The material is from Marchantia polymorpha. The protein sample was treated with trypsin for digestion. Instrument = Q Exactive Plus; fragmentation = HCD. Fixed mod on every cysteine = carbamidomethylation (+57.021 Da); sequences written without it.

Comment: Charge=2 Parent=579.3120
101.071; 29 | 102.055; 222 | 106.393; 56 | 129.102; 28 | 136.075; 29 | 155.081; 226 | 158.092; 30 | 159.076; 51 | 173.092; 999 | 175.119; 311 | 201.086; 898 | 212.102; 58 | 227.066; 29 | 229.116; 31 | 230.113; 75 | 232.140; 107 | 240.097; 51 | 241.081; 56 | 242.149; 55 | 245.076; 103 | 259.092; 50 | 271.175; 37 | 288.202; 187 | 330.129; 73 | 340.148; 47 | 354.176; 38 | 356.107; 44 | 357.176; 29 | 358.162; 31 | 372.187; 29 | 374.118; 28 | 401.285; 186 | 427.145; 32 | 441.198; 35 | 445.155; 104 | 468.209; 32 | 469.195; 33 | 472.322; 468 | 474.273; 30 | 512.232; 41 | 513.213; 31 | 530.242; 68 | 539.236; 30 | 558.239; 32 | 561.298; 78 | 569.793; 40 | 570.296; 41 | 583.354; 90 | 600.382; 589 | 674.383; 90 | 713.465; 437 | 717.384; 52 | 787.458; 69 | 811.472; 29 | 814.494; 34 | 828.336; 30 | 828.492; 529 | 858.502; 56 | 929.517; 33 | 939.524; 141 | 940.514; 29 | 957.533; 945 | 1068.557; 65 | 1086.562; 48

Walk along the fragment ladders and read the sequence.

The neutral mass is 1156.609 Da for the 2+ precursor at m/z 579.3120.

y ladder (C-terminus first), start = water + proton (19.018):
y1 175.119: +156.101 = R
y2 288.202: +113.083 = L/I
y3 401.285: +113.083 = L/I
y4 472.322: +71.037 = A
y5 600.382: +128.060 = Q
y6 713.465: +113.083 = L/I
y7 828.492: +115.027 = D
y8 957.533: +129.041 = E
Between the last y ion and the whole peptide (MH+): 200.08 = possibly A + E (order not shown)

b-ion ladder, read starting at the N-terminus, from a single proton (1.007):
b2 201.086: +200.079 = possibly A + E (order not shown)
b3 330.129: +129.043 = E
b4 445.155: +115.026 = D
b5 558.239: +113.084 = L/I

What the steps support is [200.079]EDLQALLR; they leave the rest open. Any L could be I.

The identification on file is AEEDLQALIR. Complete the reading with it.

AE weighs 200.080, for the gap of 200.079.
Its calculated mass is 1156.609 Da, and the precursor gives 1156.609.

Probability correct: 0.99
Fragment ions: imm. Q 101.071 | imm. E 102.055 | y1-NH3 158.092 | a2 173.092 | y1 175.119 | b2 201.086 | internal ED-H2O 227.066 | internal DL 229.116 | internal EE-H2O 241.081 | internal LQ 242.149 | internal ED 245.076 | internal EE 259.092 | y2-NH3 271.175 | y2 288.202 | b3 330.129 | internal EDL-H2O 340.148 | internal EED-H2O 356.107 | internal DLQ 357.176 | internal EDL 358.162 | internal EED 374.118 | y3 401.285 | b4-H2O 427.145 | b4 445.155 | y4 472.322 | a5 530.242 | b5 558.239 | y5-NH3 583.354 | y5 600.382 | y6 713.465 | y7-NH3 811.472 | y7 828.492 | y8-H2O 939.524 | y8-NH3 940.514 | y8 957.533 | y9-H2O 1068.557